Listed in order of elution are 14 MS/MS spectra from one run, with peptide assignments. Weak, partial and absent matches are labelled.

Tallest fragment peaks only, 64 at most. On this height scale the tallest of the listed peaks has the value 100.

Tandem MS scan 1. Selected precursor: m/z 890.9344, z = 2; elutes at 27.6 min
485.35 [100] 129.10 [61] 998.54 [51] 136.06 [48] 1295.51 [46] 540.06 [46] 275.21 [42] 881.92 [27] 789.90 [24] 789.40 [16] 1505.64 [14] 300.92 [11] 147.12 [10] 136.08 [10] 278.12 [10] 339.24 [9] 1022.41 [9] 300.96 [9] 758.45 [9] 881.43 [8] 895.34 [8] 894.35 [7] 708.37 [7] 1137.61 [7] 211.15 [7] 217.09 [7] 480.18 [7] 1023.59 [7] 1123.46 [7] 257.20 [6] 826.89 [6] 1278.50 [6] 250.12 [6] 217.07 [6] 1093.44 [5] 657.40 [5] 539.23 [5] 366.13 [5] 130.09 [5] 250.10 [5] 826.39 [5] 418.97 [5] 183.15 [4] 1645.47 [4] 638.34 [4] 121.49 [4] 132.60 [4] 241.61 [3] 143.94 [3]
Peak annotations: 147.12 -> y1, 275.21 -> y2, 485.35 -> y4, 657.40 -> y6, 758.45 -> y7, 1023.59 -> y9, 1137.61 -> y10, 789.40 -> y13^2, 366.13 -> b3, 480.18 -> b4, 894.35 -> b7, 1022.41 -> b8, 1123.46 -> b9, 1295.51 -> b11, 1505.64 -> b13, 129.10 -> y1-H2O, 130.09 -> y1-NH3, 257.20 -> y2-H2O, 1278.50 -> b11-NH3, 881.43 -> p-H2O^2, 881.92 -> p-NH3^2, 183.15 -> int PI-CO, 211.15 -> int PI, 250.12 -> int YN-CO, 278.12 -> int YN, 339.24 -> int PIK, 136.08 -> Imm-Y, 789.90 -> y13^2 isotope
Plausible peptides:
1. SDYNYNHQTGDPIKK via the M+1 peak (confidence 99%)
Modified residues: none
Theoretical neutral mass: 1778.8224 Da
Species: Brochothrix thermosphacta
Neutral mass: 1779.854 Da (M+1 peak)

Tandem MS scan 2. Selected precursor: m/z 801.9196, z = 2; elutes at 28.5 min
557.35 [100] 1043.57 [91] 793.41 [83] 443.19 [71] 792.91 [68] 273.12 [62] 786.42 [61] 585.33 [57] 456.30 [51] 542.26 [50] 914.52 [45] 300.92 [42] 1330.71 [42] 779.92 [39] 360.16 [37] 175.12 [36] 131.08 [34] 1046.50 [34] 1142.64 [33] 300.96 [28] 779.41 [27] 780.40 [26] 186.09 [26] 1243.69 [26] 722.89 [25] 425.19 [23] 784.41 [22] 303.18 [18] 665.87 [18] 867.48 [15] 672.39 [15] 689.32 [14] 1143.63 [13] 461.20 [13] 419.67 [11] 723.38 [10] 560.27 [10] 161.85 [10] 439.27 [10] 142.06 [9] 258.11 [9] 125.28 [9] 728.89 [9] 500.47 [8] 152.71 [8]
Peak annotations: 175.12 -> y1, 456.30 -> y4, 557.35 -> y5, 672.39 -> y6, 786.42 -> y7, 914.52 -> y8, 1043.57 -> y9, 1142.64 -> y10, 1243.69 -> y11, 1330.71 -> y12, 665.87 -> y12^2, 722.89 -> y13^2, 273.12 -> b2, 360.16 -> b3, 461.20 -> b4, 560.27 -> b5, 689.32 -> b6, 1046.50 -> b9, 439.27 -> y4-NH3, 443.19 -> b4-H2O, 542.26 -> b5-H2O, 131.08 -> a1, 792.91 -> p-H2O^2, 793.41 -> p-NH3^2
Plausible peptides:
1. (cam)-TNSTVEKNDTPAIR (confidence 75%)
Neutral mass: 1601.825 Da

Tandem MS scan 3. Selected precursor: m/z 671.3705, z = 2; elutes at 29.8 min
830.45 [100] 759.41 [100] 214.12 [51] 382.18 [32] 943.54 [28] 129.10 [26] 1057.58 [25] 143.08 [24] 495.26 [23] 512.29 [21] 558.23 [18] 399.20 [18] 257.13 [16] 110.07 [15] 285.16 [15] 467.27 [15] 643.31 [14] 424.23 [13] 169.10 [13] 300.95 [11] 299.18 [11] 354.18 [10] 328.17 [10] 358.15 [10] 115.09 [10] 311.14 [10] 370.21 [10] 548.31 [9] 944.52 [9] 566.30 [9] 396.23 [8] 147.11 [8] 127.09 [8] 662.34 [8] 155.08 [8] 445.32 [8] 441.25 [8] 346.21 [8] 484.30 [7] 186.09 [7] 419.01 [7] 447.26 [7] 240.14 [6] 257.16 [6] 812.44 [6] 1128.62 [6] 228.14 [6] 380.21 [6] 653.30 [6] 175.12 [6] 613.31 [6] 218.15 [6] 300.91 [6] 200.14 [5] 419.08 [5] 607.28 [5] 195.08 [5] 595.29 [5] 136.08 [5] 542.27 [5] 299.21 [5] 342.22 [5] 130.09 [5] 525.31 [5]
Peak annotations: 147.11 -> y1, 218.15 -> y2, 346.21 -> y4, 447.26 -> y5, 548.31 -> y6, 759.41 -> y8, 380.21 -> y8^2, 830.45 -> y9, 943.54 -> y10, 1057.58 -> y11, 1128.62 -> y12, 143.08 -> b2, 214.12 -> b3, 285.16 -> b4, 399.20 -> b5, 512.29 -> b6, 129.10 -> y1-H2O, 130.09 -> y1-NH3, 200.14 -> y2-H2O, 812.44 -> y9-H2O, 382.18 -> b5-NH3, 495.26 -> b6-NH3, 566.30 -> b7-NH3, 115.09 -> a2, 257.16 -> a4, 484.30 -> a6, 169.10 -> int AP, 186.09 -> int AN, 228.14 -> int NI, 257.13 -> int AAN, 299.18 -> int ANI, 328.17 -> int AAAN, 370.21 -> int AANI, 396.23 -> int NIAP, 542.27 -> int PNTTGA
Plausible peptides:
1. AAAANIAPNTTGAAK (confidence 75%)
Neutral mass: 1340.726 Da

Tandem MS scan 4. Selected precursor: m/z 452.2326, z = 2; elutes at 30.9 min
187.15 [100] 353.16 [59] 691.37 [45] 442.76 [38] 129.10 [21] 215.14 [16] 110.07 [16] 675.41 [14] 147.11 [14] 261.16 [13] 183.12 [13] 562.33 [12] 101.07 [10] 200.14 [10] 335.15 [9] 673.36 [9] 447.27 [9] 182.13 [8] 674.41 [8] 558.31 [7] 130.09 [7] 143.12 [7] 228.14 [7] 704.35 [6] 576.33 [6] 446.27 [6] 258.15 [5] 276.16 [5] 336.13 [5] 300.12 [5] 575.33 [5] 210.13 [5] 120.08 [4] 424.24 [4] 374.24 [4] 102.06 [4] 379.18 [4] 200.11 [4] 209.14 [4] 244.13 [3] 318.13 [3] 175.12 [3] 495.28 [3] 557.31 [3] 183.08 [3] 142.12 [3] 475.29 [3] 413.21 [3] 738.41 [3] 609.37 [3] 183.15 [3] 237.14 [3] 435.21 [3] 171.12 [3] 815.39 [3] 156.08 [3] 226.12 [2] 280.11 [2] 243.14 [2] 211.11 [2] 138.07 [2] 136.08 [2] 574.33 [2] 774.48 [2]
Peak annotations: none made
Plausible peptides: unknown
Neutral mass: 902.451 Da

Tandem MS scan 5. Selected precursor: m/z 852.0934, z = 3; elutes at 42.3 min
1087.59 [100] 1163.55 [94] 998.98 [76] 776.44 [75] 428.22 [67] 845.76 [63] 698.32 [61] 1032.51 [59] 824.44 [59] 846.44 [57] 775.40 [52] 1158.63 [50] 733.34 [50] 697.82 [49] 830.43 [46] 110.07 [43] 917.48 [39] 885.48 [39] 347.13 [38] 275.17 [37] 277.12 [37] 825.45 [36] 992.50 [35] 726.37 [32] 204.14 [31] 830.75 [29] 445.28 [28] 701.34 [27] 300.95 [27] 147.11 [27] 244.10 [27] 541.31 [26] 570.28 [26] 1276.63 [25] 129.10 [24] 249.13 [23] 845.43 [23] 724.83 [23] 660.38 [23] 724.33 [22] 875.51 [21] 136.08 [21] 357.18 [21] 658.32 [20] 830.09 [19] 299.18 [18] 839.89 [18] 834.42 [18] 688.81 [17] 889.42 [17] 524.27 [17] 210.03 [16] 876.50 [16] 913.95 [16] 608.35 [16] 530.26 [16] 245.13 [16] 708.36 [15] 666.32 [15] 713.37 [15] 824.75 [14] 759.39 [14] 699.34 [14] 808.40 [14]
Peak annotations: 147.11 -> y1, 204.14 -> y2, 275.17 -> y3, 445.28 -> y5, 608.35 -> y6, 776.44 -> y8, 875.51 -> y9, 1087.59 -> y11, 1158.63 -> y12, 913.95 -> y18^2, 759.39 -> y23^3, 277.12 -> b2, 570.28 -> b5, 726.37 -> b7, 697.82 -> b13^2, 733.34 -> b14^2, 129.10 -> y1-H2O, 708.36 -> b7-H2O, 688.81 -> b13-H2O^2, 724.33 -> b14-H2O^2, 249.13 -> a2, 830.09 -> p-CH4SO^3, 845.76 -> p-NH3^3, 1276.63 -> p^2, 299.18 -> int GLAG, 110.07 -> Imm-H, 136.08 -> Imm-Y, 698.32 -> b13^2 isotope, 724.83 -> b14-H2O^2 isotope, 830.43 -> p-CH4SO^3 isotope
Plausible peptides:
1. EFVGHGVGPTM(ox)HEAPDVPAYGLAGK via the M+2 peak (confidence 95%)
Modified residues: oxidation on M11
Theoretical neutral mass: 2551.2166 Da
Neutral mass: 2553.258 Da (M+2 peak)

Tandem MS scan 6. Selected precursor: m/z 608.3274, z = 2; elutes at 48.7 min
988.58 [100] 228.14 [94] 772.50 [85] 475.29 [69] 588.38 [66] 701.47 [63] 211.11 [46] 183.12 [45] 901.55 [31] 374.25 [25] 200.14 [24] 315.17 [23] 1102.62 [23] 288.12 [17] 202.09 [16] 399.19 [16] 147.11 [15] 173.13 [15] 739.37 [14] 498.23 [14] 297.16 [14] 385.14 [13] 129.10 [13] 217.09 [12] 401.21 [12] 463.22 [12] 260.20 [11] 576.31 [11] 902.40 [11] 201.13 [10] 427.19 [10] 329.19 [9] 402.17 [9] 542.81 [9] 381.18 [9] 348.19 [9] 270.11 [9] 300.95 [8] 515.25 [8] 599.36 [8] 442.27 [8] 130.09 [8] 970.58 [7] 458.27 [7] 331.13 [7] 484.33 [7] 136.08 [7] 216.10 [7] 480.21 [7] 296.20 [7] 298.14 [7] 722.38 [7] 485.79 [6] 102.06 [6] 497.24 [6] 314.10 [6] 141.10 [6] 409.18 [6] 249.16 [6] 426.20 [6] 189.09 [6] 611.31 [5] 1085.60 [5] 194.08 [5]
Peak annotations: 147.11 -> y1, 348.19 -> y3, 463.22 -> y4, 576.31 -> y5, 739.37 -> y6, 201.13 -> b2, 129.10 -> y1-H2O, 130.09 -> y1-NH3, 183.12 -> b2-H2O, 296.20 -> b3-H2O, 173.13 -> a2, 136.08 -> Imm-Y
Plausible peptides:
1. LSIYYLN(deam)NSK (confidence 85%)
Modified residues: deamidation on N7
Theoretical neutral mass: 1214.6183 Da
Mass error: +18.0 ppm
Neutral mass: 1214.640 Da

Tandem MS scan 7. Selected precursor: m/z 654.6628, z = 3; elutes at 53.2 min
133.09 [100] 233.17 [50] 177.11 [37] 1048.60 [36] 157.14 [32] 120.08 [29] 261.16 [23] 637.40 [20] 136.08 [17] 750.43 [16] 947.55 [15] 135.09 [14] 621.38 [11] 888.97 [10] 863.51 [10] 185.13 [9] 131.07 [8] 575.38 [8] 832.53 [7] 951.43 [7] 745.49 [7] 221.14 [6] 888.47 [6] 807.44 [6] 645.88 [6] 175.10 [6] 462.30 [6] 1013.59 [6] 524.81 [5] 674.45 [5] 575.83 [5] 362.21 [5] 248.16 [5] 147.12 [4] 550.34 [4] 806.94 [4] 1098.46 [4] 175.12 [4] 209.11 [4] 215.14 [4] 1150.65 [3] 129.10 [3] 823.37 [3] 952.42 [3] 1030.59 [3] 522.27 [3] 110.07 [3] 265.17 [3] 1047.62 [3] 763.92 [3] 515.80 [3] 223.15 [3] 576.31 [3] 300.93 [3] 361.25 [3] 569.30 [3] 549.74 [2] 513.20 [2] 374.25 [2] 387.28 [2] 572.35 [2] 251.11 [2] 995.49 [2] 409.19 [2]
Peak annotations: 175.12 -> y1, 387.28 -> y3, 550.34 -> y4, 621.38 -> y5, 750.43 -> y6, 863.51 -> y7, 209.11 -> b2, 409.19 -> b4, 522.27 -> b5, 823.37 -> b8, 951.43 -> b10, 1098.46 -> b11, 549.74 -> b11^2, 110.07 -> Imm-H, 136.08 -> Imm-Y
Plausible peptides:
1. AHEALGEDAGM(ox)IEAYLVR via the M+1 peak (confidence 90%)
Modified residues: oxidation on M11
Theoretical neutral mass: 1959.9360 Da
Species: Brochothrix thermosphacta
Neutral mass: 1960.967 Da (M+1 peak)

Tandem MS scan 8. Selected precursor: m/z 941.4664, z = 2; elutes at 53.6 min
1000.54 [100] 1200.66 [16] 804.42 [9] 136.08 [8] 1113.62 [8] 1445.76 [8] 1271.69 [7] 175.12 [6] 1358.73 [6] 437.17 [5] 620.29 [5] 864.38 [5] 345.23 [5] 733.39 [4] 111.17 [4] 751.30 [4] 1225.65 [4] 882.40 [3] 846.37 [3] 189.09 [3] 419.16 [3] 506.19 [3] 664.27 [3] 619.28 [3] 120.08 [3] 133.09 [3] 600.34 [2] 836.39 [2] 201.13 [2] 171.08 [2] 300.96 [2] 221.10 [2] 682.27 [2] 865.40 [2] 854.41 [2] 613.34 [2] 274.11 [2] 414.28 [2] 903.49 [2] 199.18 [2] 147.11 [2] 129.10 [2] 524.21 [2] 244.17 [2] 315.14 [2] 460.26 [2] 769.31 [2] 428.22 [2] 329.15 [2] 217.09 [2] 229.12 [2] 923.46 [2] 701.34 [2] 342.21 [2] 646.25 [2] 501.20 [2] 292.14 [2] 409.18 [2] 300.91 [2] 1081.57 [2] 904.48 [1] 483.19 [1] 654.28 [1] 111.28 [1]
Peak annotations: 175.12 -> y1, 345.23 -> y3, 460.26 -> y4, 620.29 -> y5, 804.42 -> y7, 903.49 -> y8, 1000.54 -> y9, 1113.62 -> y10, 1200.66 -> y11, 1271.69 -> y12, 1358.73 -> y13, 1445.76 -> y14, 221.10 -> b2, 437.17 -> b4, 524.21 -> b5, 769.31 -> b8, 882.40 -> b9, 419.16 -> b4-H2O, 506.19 -> b5-H2O, 664.27 -> b7-H2O, 751.30 -> b8-H2O, 864.38 -> b9-H2O, 409.18 -> a4, 854.41 -> a9, 171.08 -> int TS-H2O, 189.09 -> int TS, 201.13 -> int SI, 217.09 -> int N(deam)T, 274.11 -> int GN(deam)T, 136.08 -> Imm-Y
Plausible peptides:
1. YGN(deam)TSSASIPVALC(cam)DAVR (confidence 95%)
Modified residues: deamidation on N3 and carbamidomethylation on C14
Theoretical neutral mass: 1880.8938 Da
Mass error: +13.0 ppm
Species: Brochothrix thermosphacta
Neutral mass: 1880.918 Da

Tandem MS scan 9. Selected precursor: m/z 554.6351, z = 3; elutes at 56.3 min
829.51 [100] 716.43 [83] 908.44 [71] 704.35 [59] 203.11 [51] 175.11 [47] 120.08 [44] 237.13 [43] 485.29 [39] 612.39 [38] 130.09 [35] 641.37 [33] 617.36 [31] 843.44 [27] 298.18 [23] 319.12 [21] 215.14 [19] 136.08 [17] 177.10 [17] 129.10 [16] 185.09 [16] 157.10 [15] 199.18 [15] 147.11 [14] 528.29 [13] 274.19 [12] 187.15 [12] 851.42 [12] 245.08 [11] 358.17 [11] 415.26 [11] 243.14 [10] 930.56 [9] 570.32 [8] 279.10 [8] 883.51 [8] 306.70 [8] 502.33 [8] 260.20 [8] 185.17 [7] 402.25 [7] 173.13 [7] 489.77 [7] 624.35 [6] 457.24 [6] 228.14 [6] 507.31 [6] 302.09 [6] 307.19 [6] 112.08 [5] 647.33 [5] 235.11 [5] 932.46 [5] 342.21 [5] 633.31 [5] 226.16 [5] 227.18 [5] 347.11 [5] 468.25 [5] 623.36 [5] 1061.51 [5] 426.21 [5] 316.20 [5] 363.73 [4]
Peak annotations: 274.19 -> y2, 647.33 -> y5, 704.35 -> y6, 851.42 -> y7, 426.21 -> y7^2, 908.44 -> y8, 528.29 -> b5, 641.37 -> b6, 623.36 -> b6-H2O, 120.08 -> Imm-F
Plausible peptides:
1. GDKVQLIGFGN(-nh3)FEVR (confidence 70%)
Neutral mass: 1660.883 Da

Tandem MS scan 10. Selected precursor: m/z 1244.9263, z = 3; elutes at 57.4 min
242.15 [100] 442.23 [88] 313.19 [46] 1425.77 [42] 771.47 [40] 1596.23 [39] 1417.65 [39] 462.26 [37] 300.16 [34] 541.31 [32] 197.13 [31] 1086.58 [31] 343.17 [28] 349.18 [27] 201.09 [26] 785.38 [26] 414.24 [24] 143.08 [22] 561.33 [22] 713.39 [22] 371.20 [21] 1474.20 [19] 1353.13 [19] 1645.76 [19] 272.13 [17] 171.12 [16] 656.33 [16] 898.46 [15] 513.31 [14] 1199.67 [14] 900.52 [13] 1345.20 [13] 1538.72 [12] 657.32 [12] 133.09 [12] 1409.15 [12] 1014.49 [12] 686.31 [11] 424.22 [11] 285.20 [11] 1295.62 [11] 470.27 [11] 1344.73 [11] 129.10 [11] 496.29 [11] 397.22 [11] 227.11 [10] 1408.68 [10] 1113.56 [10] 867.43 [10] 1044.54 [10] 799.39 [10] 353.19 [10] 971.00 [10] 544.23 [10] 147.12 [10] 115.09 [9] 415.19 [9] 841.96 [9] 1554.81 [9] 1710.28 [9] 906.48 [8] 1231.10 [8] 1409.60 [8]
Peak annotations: 147.12 -> y1, 349.18 -> y3, 462.26 -> y4, 561.33 -> y5, 771.47 -> y7, 900.52 -> y8, 1086.58 -> y10, 1199.67 -> y11, 1425.77 -> y13, 713.39 -> y13^2, 1554.81 -> y14, 841.96 -> y15^2, 906.48 -> y16^2, 971.00 -> y17^2, 1044.54 -> y18^2, 1231.10 -> y21^2, 1295.62 -> y22^2, 1353.13 -> y23^2, 1417.65 -> y24^2, 1474.20 -> y25^2, 1538.72 -> y26^2, 1596.23 -> y27^2, 1645.76 -> y28^2, 1710.28 -> y29^2, 143.08 -> b2, 242.15 -> b3, 313.19 -> b4, 442.23 -> b5, 541.31 -> b6, 656.33 -> b7, 785.38 -> b8, 898.46 -> b9, 129.10 -> y1-H2O, 1409.15 -> y24-NH3^2, 424.22 -> b5-H2O, 115.09 -> a2, 285.20 -> a4, 414.24 -> a5, 513.31 -> a6, 171.12 -> int AV, 201.09 -> int AE, 227.11 -> int EP, 300.16 -> int VAE, 371.20 -> int AVAE, 415.19 -> int AEVD
Plausible peptides:
1. AAVAEVDEIEDEEEDFEEKEPELGEEPIVLSDK via the M+1 peak (confidence 99%)
Modified residues: none
Theoretical neutral mass: 3730.6997 Da
Species: Brochothrix thermosphacta
Neutral mass: 3731.757 Da (M+1 peak)

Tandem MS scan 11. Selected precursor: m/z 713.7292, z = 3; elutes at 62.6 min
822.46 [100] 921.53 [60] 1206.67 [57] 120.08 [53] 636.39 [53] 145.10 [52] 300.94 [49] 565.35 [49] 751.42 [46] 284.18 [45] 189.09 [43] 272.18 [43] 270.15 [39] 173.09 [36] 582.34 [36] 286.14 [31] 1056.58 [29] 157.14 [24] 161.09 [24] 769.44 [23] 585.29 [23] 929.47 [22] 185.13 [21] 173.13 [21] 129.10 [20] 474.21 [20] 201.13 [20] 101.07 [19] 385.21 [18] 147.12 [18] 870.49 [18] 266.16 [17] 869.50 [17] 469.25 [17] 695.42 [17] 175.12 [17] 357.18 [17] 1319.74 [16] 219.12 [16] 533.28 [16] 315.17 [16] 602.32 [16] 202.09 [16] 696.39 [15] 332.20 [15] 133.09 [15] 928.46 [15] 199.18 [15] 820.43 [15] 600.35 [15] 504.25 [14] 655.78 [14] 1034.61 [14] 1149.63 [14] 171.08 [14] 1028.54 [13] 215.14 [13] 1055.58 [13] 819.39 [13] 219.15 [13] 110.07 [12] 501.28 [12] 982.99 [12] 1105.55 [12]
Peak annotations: none made
Plausible peptides: unassigned
Neutral mass: 2138.166 Da

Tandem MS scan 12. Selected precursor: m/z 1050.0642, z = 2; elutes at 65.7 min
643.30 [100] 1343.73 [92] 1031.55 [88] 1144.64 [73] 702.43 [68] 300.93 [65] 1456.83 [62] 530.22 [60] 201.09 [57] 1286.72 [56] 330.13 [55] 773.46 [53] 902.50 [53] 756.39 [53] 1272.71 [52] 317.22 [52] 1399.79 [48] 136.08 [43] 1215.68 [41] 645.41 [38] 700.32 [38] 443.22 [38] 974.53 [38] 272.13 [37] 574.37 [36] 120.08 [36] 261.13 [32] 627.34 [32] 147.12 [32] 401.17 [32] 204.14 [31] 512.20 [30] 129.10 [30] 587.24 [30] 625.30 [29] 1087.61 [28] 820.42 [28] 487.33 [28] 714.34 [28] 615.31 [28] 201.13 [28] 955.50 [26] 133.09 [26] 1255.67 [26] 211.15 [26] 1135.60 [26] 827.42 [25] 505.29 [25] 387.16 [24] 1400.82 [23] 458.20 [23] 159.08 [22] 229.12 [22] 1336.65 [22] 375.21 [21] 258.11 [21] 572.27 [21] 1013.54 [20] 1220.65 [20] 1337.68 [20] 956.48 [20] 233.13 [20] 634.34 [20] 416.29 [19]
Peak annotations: none made
Plausible peptides: no confident match
Neutral mass: 2098.114 Da

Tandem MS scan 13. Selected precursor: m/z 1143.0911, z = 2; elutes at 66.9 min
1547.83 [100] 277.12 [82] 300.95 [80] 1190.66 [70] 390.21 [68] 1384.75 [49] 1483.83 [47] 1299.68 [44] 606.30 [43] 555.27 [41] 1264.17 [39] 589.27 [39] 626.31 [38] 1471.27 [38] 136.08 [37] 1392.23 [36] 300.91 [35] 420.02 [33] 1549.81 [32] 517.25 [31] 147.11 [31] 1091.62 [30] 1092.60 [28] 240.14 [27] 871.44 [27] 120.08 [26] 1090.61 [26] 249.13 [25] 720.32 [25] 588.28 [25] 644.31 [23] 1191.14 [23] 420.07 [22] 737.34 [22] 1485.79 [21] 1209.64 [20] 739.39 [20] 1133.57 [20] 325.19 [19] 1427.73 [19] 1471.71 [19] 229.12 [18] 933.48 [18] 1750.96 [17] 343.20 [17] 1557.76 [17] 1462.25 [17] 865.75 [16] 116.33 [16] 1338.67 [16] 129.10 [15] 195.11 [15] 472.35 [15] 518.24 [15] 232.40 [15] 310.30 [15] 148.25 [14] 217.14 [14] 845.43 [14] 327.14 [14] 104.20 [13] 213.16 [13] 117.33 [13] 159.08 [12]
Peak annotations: 147.11 -> y1, 555.27 -> y4, 626.31 -> y5, 739.39 -> y6, 1547.83 -> y14, 159.08 -> b2, 606.30 -> b6, 737.34 -> b7, 129.10 -> y1-H2O, 1483.83 -> y14-CH4SO, 240.14 -> b3-H2O, 517.25 -> b5-H2O, 588.28 -> b6-H2O, 589.27 -> b6-NH3, 720.32 -> b7-NH3, 120.08 -> Imm-F, 136.08 -> Imm-Y
Plausible peptides:
1. ASVYNAMPIEGVEALIAFM(ox)NK via the M+1 peak (confidence 90%)
Modified residues: oxidation on M19
Theoretical neutral mass: 2283.1279 Da
Species: Brochothrix thermosphacta
Neutral mass: 2284.168 Da (M+1 peak)

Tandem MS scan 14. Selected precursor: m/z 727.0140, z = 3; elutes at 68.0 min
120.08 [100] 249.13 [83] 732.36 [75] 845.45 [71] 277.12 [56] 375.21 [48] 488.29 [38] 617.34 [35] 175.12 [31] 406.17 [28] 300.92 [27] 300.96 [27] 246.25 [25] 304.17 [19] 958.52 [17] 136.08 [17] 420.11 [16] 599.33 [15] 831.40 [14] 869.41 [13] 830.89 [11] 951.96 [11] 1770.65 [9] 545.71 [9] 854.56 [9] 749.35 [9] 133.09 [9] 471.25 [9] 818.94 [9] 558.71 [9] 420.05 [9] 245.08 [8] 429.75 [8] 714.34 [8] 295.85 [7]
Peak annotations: 175.12 -> y1, 304.17 -> y2, 375.21 -> y3, 488.29 -> y4, 617.34 -> y5, 732.36 -> y6, 845.45 -> y7, 958.52 -> y8, 749.35 -> y13^2, 830.89 -> y14^2, 951.96 -> y16^2, 277.12 -> b2, 406.17 -> b3, 599.33 -> y5-H2O, 714.34 -> y6-H2O, 471.25 -> y8-NH3^2, 249.13 -> a2, 245.08 -> int DE, 120.08 -> Imm-F, 136.08 -> Imm-Y
Plausible peptides:
1. FEELYDETTAILDEIAER, carrying a sodium ion in place of a proton (+21.982 Da) at an undetermined site (confidence 90%)
Neutral mass: 2178.020 Da

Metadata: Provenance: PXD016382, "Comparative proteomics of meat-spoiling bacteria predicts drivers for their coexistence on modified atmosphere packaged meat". Conditions of this sample: material: bacterial cells; medium: meat simulation medium; time: exponential growth phase. The peptides come from proteins digested with trypsin. The instrument was Q Exactive HF-X, and the fragmentation method was HCD.